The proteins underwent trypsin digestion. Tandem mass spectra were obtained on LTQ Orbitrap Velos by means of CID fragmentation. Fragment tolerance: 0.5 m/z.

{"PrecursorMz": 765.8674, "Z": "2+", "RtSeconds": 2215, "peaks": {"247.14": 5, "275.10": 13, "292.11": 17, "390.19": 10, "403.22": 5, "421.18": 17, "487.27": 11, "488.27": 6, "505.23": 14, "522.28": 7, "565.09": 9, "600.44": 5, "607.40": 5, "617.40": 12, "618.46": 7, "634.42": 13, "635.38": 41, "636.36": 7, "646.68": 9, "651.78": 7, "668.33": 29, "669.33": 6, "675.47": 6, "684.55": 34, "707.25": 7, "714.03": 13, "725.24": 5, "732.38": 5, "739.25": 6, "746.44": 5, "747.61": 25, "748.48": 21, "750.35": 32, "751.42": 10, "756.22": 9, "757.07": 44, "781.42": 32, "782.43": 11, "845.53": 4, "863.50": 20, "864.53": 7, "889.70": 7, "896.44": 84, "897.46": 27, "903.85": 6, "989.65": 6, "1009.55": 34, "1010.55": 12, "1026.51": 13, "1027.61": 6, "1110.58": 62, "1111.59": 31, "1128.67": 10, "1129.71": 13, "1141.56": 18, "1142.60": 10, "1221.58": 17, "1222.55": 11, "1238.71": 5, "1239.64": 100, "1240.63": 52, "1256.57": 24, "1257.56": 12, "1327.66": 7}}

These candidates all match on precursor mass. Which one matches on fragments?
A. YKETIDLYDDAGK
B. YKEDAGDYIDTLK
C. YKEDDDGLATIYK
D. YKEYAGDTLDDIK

Which one? A, YKETIDLYDDAGK. Matches among the b and y ions: 20 for A, 8 for B, 6 for C and 6 for D.

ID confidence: 99%
Identified fragments: b2-NH3 or y3 at 275.10, b2 at 292.11, y4 at 390.19, b3-H2O at 403.22, b3 at 421.18, y5-H2O at 487.27, y5 or b4-NH3 at 505.23, b4 at 522.28, a5 at 607.40, b5-H2O at 617.40, b5 at 635.38, b5+i at 636.36, y6 at 668.33, y6+i at 669.33, y12-H2O²⁺ at 675.47, y12²⁺ at 684.55, b6-H2O at 732.38, b6 at 750.35, b6+i at 751.42, precursor-H2O²⁺ at 757.07, y7 at 781.42, y7+i at 782.43, b7-H2O at 845.53, b7 at 863.50, b7+i at 864.53, y8 at 896.44, y8+i at 897.46, y9 at 1009.55, y9+i at 1010.55, b8 at 1026.51, b8+i at 1027.61, y10 at 1110.58, y10+i at 1111.59, b9 at 1141.56, b9+i at 1142.60, y11-H2O at 1221.58, b10-H2O at 1238.71, y11 at 1239.64, y11+i at 1240.63, b10 at 1256.57, b10+i at 1257.56, b11 at 1327.66